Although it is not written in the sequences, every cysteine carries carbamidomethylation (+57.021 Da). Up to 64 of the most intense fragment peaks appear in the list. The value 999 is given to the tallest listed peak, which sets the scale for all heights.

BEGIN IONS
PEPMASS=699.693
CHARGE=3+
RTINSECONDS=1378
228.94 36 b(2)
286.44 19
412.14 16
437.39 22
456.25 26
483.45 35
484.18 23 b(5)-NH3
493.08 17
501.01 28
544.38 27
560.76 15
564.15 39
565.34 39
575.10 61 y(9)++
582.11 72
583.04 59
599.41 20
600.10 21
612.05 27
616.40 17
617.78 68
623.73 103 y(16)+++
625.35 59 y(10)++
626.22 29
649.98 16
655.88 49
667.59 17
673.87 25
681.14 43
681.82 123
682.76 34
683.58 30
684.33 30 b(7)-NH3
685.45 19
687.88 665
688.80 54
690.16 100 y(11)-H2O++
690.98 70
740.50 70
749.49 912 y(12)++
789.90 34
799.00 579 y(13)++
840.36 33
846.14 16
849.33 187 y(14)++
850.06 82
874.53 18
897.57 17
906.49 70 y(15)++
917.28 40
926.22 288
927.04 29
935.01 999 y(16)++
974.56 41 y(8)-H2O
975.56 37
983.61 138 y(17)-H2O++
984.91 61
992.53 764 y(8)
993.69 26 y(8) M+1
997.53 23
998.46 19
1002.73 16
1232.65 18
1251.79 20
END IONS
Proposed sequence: IDGNTVTFTRPNEEKFTK, 99%
Share of listed intensity explained: 62%
Backbone bonds with an ion: 8 of 17
Protein's organism: Trichococcus patagoniensis
Neutral mass: 2096.057 Da
Residues the ladder does not order: I1-D2, T7-F8, P11-K18

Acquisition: Species of origin: Trichococcus patagoniensis. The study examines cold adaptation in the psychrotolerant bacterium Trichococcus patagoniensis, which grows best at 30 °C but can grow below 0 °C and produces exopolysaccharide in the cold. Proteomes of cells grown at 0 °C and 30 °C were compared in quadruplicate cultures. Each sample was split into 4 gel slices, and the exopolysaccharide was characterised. The sample: strain: DSM 18806T; material: cells; treatment: growth at 30 °C; extract: French press lysate, in-gel tryptic digest; fraction: gel slice d. Digestion enzyme: trypsin. Setup: LTQ Orbitrap, CID. Fragment tolerance: 0.5 m/z.